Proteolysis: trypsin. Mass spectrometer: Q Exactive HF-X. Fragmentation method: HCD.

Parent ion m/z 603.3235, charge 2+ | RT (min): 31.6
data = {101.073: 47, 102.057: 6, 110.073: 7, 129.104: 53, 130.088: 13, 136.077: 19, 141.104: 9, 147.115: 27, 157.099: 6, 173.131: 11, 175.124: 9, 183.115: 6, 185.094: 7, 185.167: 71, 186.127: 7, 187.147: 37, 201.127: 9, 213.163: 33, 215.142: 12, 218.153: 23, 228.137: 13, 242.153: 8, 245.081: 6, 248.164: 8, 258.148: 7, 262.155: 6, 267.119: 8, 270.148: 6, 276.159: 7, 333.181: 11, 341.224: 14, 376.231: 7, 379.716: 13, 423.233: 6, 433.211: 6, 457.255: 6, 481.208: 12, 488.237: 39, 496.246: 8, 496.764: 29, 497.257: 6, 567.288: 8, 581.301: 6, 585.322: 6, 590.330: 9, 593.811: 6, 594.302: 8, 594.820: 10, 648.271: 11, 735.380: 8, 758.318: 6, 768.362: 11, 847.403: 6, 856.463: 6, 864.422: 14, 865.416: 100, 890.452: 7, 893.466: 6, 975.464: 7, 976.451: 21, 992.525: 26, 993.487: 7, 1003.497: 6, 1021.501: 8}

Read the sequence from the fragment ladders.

The uncharged mass of the precursor at m/z 603.3235 (2+) is 1204.632 Da.

y ions read from the C-terminal end; the starting point is water plus a proton (19.018):
y1 147.115: +128.097 = K
y2 218.153: +71.038 = A
y3 333.181: +115.028 = D
y4 496.246: +163.065 = Y
y5 567.288: +71.042 = A
y7 768.362: +201.074 = possibly N + S
y8 865.416: +97.054 = P
From the last y ion up to MH+: 340.22 = an unassigned stretch

b ladder as read from the N-terminus, with a proton (1.007) as the base:
b2 213.163: +212.156 = possibly L/I + V
b3 341.224: +128.061 = Q

That gives (212.156 Da)QP(201.074 Da)AYDAK; these steps do not settle the rest.

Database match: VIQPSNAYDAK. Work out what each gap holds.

212.156 Da is VI, whose residues add up to 212.152.
201.074 Da is SN, whose residues add up to 201.075.
Calculated mass 1204.609 Da; observed 1204.632 Da.

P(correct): 90%
Annotated peaks:
ion	m/z
y8	865.416
a2	185.167
y1-18	129.104
immonium Q	101.073
y9-18^2	488.237
b2	213.163
y1	147.115
y2	218.153
y9-17	976.451
immonium Y	136.077
b3	341.224
y1-17	130.088
internal-PSNAYD	648.271
y7	768.362
y3	333.181
y2-17	201.127
y4	496.246
internal-IQ	242.153
y5	567.288
internal-PS	185.094
y9-18	975.464
y8^2	433.211
internal-PS-28	157.099
y8-18	847.403